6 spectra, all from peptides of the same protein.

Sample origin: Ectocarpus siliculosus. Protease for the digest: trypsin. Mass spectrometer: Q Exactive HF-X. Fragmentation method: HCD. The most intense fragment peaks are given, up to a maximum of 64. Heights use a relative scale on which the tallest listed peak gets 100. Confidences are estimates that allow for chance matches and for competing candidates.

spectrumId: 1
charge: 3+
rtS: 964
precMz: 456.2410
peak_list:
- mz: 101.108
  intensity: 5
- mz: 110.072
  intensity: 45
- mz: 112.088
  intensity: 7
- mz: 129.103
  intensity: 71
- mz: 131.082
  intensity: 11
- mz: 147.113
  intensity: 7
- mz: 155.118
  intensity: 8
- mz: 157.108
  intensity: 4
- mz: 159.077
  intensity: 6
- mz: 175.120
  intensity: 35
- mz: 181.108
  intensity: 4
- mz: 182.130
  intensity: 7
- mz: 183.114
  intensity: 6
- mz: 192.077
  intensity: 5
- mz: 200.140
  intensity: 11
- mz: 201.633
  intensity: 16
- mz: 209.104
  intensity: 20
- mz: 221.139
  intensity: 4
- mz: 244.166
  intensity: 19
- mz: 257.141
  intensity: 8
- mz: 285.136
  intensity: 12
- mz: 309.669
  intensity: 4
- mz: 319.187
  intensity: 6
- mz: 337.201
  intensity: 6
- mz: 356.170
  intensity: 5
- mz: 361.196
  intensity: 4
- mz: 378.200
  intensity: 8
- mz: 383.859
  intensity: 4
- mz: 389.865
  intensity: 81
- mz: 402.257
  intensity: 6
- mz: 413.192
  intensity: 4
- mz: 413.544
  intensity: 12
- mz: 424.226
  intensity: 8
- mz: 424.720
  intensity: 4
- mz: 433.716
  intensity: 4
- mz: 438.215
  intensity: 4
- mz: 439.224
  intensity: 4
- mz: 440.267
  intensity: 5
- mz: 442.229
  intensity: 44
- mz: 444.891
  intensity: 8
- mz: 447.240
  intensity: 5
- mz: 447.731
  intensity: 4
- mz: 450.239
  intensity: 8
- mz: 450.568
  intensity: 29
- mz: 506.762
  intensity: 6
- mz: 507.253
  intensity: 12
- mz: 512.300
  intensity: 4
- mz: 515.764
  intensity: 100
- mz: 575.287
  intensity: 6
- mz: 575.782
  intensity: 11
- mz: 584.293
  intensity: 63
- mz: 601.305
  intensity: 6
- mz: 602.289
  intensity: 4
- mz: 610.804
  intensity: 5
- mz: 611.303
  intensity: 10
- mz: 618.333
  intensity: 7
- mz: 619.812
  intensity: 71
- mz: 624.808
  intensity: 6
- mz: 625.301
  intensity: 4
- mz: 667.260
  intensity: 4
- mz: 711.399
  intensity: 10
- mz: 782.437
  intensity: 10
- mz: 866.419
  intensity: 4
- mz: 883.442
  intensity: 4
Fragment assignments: y9^2 = 515.764 | y10^3 = 389.865 | y11^2 = 619.812 | y10^2 = 584.293 | immonium H = 110.072 | y8^2 = 442.229 | y1 = 175.120 | p-NH3^3 = 450.568 | int AH = 209.104 | y3^2 = 201.633 | y9-NH3^2 = 507.253 | y11^3 = 413.544 | int HF = 285.136 | b2 = 200.140 | y10-NH3^2 = 575.782 | y11-NH3^2 = 611.303 | p-H2O^3 = 450.239 | int HF-CO = 257.141 | y6^2 = 378.200 | immonium R-NH3 = 112.088 | y5 = 618.333 | b2-H2O = 182.130 | b3 = 337.201 | y9-H2O^2 = 506.762 | y5-NH3 = 601.305 | y3 = 402.257 | y10-H2O^2 = 575.287 | b2-NH3 = 183.114 | b3-H2O = 319.187 | y11-H2O^2 = 610.804 | a1 = 101.108 | int AHF = 356.170 | y1-H2O = 157.108 | int AH-CO = 181.108 | y8-NH3^2 = 433.716 | int AHFG = 413.192 | y5^2 = 309.669 | y8-NH3 = 866.419
Interpretation: KAHFGAHSEARR, probability 99%

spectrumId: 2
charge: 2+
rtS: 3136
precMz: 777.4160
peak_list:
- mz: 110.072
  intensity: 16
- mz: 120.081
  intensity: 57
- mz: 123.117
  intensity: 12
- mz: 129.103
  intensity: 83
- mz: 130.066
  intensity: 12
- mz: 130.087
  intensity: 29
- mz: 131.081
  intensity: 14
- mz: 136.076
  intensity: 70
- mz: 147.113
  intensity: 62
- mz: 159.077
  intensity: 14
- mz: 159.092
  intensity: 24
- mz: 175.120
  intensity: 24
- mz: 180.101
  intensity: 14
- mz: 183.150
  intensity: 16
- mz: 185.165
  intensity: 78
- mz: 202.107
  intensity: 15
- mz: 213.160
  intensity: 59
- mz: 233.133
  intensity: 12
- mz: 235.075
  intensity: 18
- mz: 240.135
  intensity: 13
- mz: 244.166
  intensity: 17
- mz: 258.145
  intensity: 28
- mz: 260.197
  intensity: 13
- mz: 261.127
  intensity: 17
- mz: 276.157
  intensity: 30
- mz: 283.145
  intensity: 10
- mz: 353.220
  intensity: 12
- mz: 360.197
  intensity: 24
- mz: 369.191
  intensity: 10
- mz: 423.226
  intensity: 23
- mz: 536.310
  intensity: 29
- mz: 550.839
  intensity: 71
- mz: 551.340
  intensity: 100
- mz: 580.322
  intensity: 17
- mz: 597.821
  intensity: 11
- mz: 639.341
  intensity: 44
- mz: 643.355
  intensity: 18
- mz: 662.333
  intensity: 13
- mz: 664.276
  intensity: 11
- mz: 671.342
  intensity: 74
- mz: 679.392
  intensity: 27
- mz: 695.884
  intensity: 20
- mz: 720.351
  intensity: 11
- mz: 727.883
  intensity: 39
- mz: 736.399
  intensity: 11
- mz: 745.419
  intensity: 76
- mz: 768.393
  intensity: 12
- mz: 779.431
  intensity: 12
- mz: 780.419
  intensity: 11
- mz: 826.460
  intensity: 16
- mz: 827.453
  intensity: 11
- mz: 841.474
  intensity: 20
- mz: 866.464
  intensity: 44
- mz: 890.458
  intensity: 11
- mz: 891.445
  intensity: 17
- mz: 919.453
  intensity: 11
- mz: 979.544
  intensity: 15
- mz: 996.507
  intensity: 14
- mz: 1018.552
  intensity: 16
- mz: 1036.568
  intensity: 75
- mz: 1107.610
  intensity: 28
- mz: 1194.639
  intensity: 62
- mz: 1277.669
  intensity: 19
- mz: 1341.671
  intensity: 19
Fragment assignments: y1-H2O = 129.103 | a2 = 185.165 | p-CH4SO^2 = 745.419 | y9 = 1036.568 | y12^2 = 671.342 | y1 = 147.113 | y11 = 1194.639 | b2 = 213.160 | immonium F = 120.081 | y12-CH4SO^2 = 639.341 | y7 = 866.464 | y13^2 = 727.883 | y2 = 276.157 | y4 = 536.310 | y1-NH3 = 130.087 | y2-H2O = 258.145 | y10 = 1107.610 | b3 = 360.197 | y3 = 423.226 | y13-CH4SO^2 = 695.884 | y12-CH4SO = 1277.669 | y12 = 1341.671 | int M(+15.99)S = 235.075 | int LM(+15.99) = 261.127 | y9-H2O = 1018.552 | y8 = 979.544 | int SA-CO = 131.081 | int SA = 159.077 | y12-H2O^2 = 662.333 | int LM(+15.99)-CO = 233.133 | y6 = 779.431 | y11^2 = 597.821
Interpretation: VLM(+15.99)SAGLSKDLFEK, probability 99%

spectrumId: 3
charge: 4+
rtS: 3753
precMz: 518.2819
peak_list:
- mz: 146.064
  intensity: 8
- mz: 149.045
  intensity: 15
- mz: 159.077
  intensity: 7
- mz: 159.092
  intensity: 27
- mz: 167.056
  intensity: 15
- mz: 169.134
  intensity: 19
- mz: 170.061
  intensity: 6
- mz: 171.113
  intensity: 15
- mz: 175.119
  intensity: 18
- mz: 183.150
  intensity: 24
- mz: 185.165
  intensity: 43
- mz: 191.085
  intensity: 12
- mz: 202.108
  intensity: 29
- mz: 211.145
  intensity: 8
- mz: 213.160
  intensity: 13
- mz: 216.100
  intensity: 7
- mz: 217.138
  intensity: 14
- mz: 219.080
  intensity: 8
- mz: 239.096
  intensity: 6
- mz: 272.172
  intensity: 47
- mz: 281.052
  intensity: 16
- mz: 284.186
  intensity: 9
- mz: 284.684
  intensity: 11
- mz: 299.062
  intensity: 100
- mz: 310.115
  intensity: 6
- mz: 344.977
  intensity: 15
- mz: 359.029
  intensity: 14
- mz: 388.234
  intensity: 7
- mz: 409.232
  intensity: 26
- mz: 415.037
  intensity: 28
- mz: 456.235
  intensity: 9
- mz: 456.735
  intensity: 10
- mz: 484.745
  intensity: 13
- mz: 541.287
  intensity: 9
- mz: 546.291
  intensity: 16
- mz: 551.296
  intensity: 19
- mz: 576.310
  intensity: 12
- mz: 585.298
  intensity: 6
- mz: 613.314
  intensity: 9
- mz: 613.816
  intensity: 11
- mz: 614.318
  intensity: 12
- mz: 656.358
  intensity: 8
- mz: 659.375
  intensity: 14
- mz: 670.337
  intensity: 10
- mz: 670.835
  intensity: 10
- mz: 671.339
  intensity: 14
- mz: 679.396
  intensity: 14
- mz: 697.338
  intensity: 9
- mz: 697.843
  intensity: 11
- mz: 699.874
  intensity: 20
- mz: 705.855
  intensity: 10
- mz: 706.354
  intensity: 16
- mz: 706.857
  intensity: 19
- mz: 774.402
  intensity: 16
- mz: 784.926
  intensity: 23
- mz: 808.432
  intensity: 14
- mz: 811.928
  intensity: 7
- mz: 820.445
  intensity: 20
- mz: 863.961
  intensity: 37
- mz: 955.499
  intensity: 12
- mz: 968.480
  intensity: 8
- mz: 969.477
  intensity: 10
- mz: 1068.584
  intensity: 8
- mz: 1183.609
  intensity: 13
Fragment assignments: a2 = 185.165 | y15^2 = 863.961 | y13^2 = 784.926 | y14^2 = 820.445 | y11^2 = 699.874 | y4 = 551.296 | y1 = 175.119 | y6 = 808.432 | y5 = 679.396 | b2 = 213.160 | y9 = 1183.609 | y15^3 = 576.310 | y7 = 955.499 | y10^2 = 656.358 | y8 = 1068.584 | y14-NH3^2 = 811.928 | y3 = 388.234 | int SAG = 216.100
Interpretation: VLMSAGLSKDLFEKYNVR, probability 99%

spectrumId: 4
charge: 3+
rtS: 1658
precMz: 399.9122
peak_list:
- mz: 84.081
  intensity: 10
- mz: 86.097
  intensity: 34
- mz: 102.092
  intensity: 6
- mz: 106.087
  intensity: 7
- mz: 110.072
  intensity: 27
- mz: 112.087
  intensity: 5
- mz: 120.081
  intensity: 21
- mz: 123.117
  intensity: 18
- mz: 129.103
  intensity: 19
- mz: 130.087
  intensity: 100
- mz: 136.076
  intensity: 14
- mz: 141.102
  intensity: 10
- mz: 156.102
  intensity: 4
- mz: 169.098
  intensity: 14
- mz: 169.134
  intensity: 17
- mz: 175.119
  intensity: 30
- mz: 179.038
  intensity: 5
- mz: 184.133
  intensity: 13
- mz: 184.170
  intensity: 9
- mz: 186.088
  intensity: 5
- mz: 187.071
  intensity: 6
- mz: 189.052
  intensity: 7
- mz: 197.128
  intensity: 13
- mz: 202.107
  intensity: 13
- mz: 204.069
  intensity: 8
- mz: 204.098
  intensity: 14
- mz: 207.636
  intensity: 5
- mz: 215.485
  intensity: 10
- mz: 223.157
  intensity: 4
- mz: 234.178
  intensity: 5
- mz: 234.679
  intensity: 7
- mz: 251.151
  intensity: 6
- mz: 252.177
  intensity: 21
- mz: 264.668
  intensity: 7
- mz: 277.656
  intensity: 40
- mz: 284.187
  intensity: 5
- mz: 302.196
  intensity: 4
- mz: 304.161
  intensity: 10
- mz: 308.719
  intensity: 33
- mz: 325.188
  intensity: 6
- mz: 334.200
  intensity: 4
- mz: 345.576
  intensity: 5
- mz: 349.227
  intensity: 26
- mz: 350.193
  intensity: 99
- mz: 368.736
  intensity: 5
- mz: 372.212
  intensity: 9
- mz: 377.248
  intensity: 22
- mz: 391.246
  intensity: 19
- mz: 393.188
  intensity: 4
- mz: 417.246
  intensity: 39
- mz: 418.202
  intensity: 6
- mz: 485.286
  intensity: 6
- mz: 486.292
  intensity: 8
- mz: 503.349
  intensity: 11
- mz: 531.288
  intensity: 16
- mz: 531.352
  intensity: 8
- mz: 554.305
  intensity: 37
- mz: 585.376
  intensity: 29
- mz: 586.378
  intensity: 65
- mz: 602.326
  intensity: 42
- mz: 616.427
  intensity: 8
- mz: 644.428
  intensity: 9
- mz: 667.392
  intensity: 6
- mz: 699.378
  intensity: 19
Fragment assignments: y4^2 = 277.656 | y3 = 417.246 | y4 = 554.305 | immonium L/I = 86.097 | y1 = 175.119 | immonium H = 110.072 | immonium F = 120.081 | b6^2 = 391.246 | y2 = 304.161 | immonium K-NH3 = 84.081 | b5 = 644.428 | a5 = 616.427 | y5 = 667.392 | b3-H2O^2 = 207.636 | immonium R-NH3 = 112.087 | y5^2 = 334.200
Interpretation: RKFVIHIER, probability 98%

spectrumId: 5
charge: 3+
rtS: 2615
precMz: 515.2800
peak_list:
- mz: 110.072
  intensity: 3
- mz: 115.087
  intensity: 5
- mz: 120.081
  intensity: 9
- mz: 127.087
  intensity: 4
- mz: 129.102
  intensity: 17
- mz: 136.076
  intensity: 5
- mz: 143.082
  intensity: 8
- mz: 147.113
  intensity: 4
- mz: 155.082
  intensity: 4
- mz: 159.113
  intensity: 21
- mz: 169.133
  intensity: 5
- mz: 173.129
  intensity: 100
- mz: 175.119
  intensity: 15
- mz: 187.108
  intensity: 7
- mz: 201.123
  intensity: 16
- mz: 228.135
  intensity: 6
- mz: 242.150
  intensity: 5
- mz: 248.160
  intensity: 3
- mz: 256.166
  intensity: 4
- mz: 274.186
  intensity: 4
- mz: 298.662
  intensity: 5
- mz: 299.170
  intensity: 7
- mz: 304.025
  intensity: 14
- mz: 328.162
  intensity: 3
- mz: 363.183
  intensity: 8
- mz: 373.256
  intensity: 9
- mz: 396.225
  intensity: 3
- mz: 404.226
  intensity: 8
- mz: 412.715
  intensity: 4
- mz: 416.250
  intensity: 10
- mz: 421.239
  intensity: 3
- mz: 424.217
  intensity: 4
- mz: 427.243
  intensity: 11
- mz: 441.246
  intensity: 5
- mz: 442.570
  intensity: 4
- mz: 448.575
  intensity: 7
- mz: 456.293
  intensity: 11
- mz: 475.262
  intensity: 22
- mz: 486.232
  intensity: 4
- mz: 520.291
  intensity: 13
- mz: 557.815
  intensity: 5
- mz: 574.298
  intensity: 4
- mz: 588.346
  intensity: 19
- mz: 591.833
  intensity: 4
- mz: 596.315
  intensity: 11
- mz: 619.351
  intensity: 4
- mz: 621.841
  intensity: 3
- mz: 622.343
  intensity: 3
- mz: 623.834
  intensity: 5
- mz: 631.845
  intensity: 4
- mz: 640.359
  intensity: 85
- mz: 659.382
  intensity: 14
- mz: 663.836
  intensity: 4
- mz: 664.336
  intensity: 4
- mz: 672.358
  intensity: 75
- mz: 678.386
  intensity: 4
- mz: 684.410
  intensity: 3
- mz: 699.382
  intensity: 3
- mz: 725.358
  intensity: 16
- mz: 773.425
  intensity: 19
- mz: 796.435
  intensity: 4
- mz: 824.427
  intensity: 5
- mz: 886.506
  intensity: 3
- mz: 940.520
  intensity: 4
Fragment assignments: a2 = 173.129 | y12-CH4SO^2 = 640.359 | y12^2 = 672.358 | b2 = 201.123 | y1 = 175.119 | y4 = 520.291 | int PVRAGD = 596.315 | y4-CH4SO = 456.293 | y3 = 373.256 | y12^3 = 448.575 | y11^2 = 623.834 | y11-CH4SO^2 = 591.833 | y2 = 274.186 | b8 = 796.435 | y10^2 = 574.298
Interpretation: SLPVRAGDEVM(+15.99)VVR, probability 99%
Likely co-fragmented peptide: AALNALASAAR [z=2] - b2 = 143.082 | b3 = 256.166 | y4 = 404.226 | b5 = 441.246 | y5 = 475.262 | y6 = 588.346 | y7 = 659.382 | y8 = 773.425 | y9 = 886.506

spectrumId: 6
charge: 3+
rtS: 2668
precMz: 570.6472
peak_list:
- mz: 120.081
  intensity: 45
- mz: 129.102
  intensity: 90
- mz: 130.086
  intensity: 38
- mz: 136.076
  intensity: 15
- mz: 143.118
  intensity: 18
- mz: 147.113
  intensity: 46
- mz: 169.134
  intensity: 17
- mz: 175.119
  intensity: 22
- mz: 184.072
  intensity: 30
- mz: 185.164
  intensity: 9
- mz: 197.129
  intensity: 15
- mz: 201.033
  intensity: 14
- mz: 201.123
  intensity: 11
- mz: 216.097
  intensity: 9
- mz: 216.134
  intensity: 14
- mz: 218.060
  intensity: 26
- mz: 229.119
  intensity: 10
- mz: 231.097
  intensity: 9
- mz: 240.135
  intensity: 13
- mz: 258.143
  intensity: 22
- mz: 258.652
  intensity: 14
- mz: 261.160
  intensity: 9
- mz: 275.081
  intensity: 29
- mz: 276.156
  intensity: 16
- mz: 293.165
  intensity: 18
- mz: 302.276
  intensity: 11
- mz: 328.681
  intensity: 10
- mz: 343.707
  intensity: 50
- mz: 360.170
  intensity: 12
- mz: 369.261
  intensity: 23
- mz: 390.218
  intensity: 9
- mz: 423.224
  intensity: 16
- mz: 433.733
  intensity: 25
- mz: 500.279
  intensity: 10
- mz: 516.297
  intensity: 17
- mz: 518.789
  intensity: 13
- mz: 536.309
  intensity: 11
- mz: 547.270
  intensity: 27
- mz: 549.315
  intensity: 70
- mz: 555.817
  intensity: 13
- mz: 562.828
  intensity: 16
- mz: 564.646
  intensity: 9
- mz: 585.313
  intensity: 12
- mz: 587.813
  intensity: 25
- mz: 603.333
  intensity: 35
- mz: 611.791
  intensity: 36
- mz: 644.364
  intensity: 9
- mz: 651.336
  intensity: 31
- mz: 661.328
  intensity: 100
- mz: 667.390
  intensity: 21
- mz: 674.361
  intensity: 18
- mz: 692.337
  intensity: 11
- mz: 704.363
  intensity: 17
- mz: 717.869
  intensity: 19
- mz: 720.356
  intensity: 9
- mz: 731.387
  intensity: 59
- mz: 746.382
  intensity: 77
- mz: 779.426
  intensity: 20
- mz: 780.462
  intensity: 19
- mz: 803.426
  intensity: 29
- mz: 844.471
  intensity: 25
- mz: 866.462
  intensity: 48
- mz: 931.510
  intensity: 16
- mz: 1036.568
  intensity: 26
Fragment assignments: y1-H2O = 129.102 | p-CH4SO^3 = 549.315 | b7 = 731.387 | y7 = 866.462 | y1 = 147.113 | b2-NH3^2 = 120.081 | y1-NH3 = 130.086 | b5 = 603.333 | y5 = 651.336 | y9 = 1036.568 | b8 = 844.471 | b11^2 = 587.813 | y7^2 = 433.733 | b3 = 369.261 | y2-H2O = 258.143 | b7-CH4SO = 667.390 | y6 = 779.426 | b6 = 674.361 | b5-H2O^2 = 293.165 | b4 = 516.297 | y3 = 423.224 | b9 = 931.510 | y2 = 276.156 | int SK = 216.134 | b4^2 = 258.652 | y9^2 = 518.789 | b5-H2O = 585.313 | y4 = 536.309 | int LS = 201.123 | int DL = 229.119 | b6-H2O^2 = 328.681 | int LF = 261.160 | y6^2 = 390.218 | int SAG = 216.097 | p-H2O^3 = 564.646 | b12^2 = 644.364
Interpretation: RVLM(+15.99)SAGLSKDLFEK, probability 99%

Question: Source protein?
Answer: 50S ribosomal protein L24, chloroplastic (Esi_0091_0005, D7G8N0).

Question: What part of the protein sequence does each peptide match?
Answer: KAHFGAHSEARR (42-53), RVLMSAGLSKDLFEK (53-67), VLMSAGLSKDLFEK (54-67), VLMSAGLSKDLFEKYNVR (54-71), SLPVRAGDEVMVVR (72-85), RKFVIHIER (101-109).

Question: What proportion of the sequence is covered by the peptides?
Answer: Coverage 31% (53/171 residues).